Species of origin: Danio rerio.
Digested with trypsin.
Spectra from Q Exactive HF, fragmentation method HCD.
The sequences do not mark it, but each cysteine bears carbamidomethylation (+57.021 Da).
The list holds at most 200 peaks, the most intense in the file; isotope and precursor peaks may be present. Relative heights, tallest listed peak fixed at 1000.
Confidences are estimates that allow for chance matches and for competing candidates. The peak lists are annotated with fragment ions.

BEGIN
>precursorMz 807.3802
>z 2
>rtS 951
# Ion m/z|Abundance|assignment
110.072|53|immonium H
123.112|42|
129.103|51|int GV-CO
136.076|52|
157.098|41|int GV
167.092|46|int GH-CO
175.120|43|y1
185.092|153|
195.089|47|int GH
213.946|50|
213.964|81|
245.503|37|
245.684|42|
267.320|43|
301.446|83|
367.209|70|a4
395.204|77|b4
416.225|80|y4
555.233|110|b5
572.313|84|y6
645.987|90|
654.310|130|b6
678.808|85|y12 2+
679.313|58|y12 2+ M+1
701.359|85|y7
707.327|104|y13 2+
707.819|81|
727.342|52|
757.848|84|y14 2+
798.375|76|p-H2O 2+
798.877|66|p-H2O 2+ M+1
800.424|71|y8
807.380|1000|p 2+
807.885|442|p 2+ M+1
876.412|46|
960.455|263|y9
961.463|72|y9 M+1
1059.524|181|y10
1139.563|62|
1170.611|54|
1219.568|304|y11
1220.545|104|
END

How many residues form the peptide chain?
A total of 15 residues.

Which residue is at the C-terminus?
Arginine, symbol R.

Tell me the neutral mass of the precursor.
1612.746 Da, calculated as (m/z − 1.00728) × 2.

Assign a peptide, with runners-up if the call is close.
{"VTGHCVCVEGVSGPR": "99%"}

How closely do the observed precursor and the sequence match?
+0.5 ppm, based on a calculated m/z of 807.3798.

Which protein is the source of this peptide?
Laminin subunit beta-1 (lamb1a, Q8JHV7), residues 1144 to 1158.

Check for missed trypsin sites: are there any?
Missed cleavages: none.

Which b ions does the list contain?
b4, b5 and b6.